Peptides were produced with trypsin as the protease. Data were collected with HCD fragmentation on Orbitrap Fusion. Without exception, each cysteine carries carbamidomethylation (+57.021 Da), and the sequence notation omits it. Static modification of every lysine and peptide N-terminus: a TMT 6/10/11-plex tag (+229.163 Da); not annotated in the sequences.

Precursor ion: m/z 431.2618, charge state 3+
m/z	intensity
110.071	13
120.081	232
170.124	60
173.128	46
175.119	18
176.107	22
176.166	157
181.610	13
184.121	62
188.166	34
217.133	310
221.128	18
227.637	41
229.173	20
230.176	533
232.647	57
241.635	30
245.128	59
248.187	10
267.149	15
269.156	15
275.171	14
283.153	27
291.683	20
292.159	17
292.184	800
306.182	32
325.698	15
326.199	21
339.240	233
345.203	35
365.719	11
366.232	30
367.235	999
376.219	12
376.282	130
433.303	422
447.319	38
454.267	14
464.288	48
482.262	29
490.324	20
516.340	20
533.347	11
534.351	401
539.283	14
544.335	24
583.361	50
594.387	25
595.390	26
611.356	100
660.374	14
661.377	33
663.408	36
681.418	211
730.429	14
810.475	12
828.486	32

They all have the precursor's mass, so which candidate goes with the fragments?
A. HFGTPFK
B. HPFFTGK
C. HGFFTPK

Answer: B, HPFFTGK. Ion types: b and y; matched: 3 for A, 11 for B and 3 for C.

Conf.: confident
Assigned peaks: 110.071 [imm(H)] | 120.081 [imm(F)] | 184.121 [b1++] | 232.647 [b2++] | 306.182 [b3++] | 339.240 [a1+] | 367.235 [b1+] | 376.282 [y1+] | 433.303 [y2+] | 454.267 [y6-H2O++] | 464.288 [b2+] | 516.340 [y3-H2O+] | 534.351 [y3+] | 583.361 [a3+] | 611.356 [b3+] | 663.408 [y4-H2O+] | 681.418 [y4+] | 810.475 [y5-H2O+] | 828.486 [y5+]